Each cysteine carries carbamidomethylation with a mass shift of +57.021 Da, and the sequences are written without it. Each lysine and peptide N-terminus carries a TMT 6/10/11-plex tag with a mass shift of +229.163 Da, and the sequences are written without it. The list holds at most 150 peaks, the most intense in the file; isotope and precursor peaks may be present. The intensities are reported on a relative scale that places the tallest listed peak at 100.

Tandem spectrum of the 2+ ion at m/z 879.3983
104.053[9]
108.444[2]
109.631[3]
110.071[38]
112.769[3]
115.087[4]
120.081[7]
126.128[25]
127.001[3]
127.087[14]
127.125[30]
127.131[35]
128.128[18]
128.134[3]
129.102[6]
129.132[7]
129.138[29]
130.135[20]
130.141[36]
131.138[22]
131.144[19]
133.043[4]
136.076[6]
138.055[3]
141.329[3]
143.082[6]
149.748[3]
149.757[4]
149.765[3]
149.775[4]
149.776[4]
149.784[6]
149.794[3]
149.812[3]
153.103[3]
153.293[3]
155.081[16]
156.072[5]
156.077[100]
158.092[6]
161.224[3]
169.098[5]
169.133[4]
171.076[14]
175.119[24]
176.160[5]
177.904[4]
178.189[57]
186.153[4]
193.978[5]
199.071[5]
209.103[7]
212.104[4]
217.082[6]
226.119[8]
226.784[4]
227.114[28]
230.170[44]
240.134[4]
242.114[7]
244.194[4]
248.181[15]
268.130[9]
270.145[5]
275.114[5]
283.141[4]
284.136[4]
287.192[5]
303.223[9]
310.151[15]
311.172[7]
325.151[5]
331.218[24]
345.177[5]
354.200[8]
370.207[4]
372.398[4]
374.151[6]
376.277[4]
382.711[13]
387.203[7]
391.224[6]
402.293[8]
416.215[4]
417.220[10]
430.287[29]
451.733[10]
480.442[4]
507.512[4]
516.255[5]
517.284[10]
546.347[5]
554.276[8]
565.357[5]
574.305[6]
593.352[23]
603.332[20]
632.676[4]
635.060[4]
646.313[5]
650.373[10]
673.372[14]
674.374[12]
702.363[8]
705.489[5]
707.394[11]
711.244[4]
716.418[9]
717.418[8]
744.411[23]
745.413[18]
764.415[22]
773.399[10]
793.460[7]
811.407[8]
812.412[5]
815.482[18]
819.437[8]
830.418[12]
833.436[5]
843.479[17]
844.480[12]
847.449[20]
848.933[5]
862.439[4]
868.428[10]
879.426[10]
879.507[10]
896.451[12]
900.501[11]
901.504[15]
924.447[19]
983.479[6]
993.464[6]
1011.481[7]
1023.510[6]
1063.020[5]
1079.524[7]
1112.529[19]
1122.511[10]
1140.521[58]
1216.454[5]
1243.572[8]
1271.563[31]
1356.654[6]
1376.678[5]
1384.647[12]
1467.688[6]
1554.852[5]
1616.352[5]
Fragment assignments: immonium M 104.053 | immonium H 110.071 | tag reporter 126.128 | tag reporter 127.125 | tag reporter 127.131 | tag reporter 128.128 | tag reporter 128.134 | tag reporter 129.132 | tag reporter 129.138 | tag reporter 130.135 | tag reporter 130.141 | tag reporter 131.138 | tag reporter 131.144 | immonium C(cam) 133.043 | immonium Y 136.076 | y1 156.077 | y2-H2O 209.103 | y2 227.114 | whole tag 230.170 | a1 303.223 | y3-CH4SO 310.151 | b1 331.218 | y3 374.151 | a2 402.293 | b2 430.287 | y5-CH4SO 554.276 | a3 565.357 | b3 593.352 | b4 650.373 | b5 707.394 | b6 764.415 | a7 896.451 | b7 924.447 | a8 983.479 | b8-H2O 993.464 | b8 1011.481 | a9 1112.529 | b9-H2O 1122.511 | b9 1140.521 | a10 1243.572 | b10 1271.563 | a11 1356.654 | b11 1384.647 | b12-CH4SO 1467.688
Candidates, best first:
* TVYGGGCSEMLM(ox)AH, probability 0.99
Molecular formula: C70[13C]4H117N18[15N]O24S3
Calculated mass: 1756.7786 Da
Explained intensity: 51%
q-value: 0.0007
Species: Homo sapiens
Neutral mass: 1756.782 Da
Specificity: one end was not made by the enzyme
Order taken from the database: none

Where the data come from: Sample origin: Homo sapiens. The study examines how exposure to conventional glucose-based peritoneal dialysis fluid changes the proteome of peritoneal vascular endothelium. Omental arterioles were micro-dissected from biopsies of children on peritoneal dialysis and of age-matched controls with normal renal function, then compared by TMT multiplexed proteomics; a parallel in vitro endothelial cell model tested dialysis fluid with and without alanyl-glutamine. The protease here was trypsin. The measurements used Q Exactive as the mass spectrometer and HCD for fragmentation.